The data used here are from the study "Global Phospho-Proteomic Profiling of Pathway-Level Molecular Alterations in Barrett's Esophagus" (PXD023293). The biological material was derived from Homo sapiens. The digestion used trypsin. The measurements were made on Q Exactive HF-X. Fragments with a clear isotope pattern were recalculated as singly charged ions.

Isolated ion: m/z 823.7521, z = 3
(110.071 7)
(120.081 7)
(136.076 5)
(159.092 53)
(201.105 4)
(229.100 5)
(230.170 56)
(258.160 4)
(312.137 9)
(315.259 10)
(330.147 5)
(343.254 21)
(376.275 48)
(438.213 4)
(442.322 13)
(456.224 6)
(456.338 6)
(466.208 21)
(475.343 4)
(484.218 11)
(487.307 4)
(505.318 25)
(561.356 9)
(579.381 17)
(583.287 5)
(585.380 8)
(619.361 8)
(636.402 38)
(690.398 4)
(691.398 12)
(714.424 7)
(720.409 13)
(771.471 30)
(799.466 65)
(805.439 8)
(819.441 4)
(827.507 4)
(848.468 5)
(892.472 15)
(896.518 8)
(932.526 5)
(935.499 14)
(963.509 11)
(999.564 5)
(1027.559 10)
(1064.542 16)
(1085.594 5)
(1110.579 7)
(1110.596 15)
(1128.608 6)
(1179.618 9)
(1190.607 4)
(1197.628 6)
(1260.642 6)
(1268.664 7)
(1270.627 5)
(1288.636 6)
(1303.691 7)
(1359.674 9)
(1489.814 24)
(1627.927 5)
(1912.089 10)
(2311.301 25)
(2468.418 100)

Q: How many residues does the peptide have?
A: Peptide length = 17 residues.

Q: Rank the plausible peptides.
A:
1) (tmt)-LVHGYPMTC(cam)AFASNWEK(tmt) 0.99

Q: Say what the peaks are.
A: y1 at 376.275; y2 at 505.318; y3 at 691.398; y4 at 805.439; y5 at 892.472; y6 at 963.509; y7 at 1110.579; b1 at 343.254; b2 at 442.322; b3 at 579.381; b4 at 636.402; b5 at 799.466; b6 at 896.518; b7 at 1027.559; b8 at 1128.608; b9 at 1288.636; b10 at 1359.674; y2-H2O at 487.307; b8-H2O at 1110.596; b9-H2O at 1270.627; a1 at 315.259; a5 at 771.471; a7 at 999.564; a9 at 1260.642; int PM-CO at 201.105; int PM at 229.100; int PMT-H2O at 312.137; int PMT at 330.147; imm(H) at 110.071; imm(F) at 120.081; imm(Y) at 136.076; imm(W) at 159.092; whole tag at 230.170

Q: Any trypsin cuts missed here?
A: Missed cleavages: none.

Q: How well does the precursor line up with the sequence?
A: The calculated m/z equals 823.7535; accordingly, the error equals -1.7 ppm.